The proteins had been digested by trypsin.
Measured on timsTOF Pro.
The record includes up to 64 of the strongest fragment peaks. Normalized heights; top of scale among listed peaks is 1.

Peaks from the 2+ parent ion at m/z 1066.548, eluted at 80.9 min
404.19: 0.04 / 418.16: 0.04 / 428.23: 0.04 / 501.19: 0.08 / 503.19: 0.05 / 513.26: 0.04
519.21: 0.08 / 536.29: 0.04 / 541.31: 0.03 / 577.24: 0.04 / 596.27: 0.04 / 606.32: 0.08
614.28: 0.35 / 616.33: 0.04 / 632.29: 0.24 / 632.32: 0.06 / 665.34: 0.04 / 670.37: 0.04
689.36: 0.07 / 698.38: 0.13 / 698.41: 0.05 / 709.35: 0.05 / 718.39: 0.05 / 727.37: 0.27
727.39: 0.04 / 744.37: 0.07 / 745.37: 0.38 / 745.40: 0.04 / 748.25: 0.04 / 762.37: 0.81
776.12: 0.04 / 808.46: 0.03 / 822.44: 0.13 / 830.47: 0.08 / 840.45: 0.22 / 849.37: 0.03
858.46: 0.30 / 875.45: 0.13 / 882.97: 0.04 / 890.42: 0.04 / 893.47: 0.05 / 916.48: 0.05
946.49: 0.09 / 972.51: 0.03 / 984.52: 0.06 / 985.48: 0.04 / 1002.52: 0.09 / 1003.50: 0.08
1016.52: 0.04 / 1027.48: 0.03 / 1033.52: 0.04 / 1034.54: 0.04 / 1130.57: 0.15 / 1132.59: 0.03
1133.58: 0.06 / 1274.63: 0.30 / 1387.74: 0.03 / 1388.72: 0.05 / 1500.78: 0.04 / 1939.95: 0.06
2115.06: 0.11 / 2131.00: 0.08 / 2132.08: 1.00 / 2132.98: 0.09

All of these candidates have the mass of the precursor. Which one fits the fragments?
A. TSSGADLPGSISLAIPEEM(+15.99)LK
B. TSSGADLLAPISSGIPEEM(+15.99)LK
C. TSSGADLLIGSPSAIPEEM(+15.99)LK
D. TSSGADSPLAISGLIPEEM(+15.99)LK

Result: C, TSSGADLLIGSPSAIPEEM(+15.99)LK.

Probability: 99%
Fragment annotation:
| m/z | ion |
|---|---|
| 501.19 | b6-H2O+ |
| 519.21 | b6+ |
| 614.28 | b7-H2O+ |
| 632.29 | b7+ |
| 698.38 | y6-CH4SO+ |
| 727.37 | b8-H2O+ |
| 744.37 | y6-H2O+ |
| 745.37 | b8+ |
| 762.37 | y6+ |
| 830.47 | a9+ |
| 840.45 | b9-H2O+ |
| 858.46 | b9+ |
| 875.45 | y7+ |
| 946.49 | y8+ |
| 972.51 | y19++ |
| 984.52 | b11-H2O+ |
| 1002.52 | b11+ |
| 1033.52 | y9+ |
| 1130.57 | y10+ |
| 1274.63 | y12+ |
| 1387.74 | y13+ |
| 1500.78 | y14+ |
| 2132.08 | precursor+ |